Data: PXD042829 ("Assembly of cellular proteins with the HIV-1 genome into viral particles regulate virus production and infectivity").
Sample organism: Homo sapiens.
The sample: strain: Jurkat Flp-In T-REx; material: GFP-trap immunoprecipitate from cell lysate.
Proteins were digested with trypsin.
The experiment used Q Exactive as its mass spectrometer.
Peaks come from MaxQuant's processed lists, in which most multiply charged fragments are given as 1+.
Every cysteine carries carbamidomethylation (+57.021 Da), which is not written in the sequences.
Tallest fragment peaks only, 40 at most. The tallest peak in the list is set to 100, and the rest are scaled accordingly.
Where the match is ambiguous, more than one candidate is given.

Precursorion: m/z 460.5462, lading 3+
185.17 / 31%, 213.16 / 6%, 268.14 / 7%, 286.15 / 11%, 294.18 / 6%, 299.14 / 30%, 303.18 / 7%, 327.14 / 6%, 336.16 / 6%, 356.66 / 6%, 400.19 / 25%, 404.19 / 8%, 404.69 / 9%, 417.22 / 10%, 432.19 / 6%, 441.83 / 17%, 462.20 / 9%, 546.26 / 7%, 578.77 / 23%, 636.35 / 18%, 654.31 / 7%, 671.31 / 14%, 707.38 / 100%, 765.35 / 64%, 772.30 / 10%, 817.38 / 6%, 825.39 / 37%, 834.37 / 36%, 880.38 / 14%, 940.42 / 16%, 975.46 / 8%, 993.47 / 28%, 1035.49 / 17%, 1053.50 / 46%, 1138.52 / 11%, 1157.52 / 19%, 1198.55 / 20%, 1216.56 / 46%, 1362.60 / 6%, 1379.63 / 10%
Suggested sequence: not identified
Precursor neutral mass: 1378.617 Da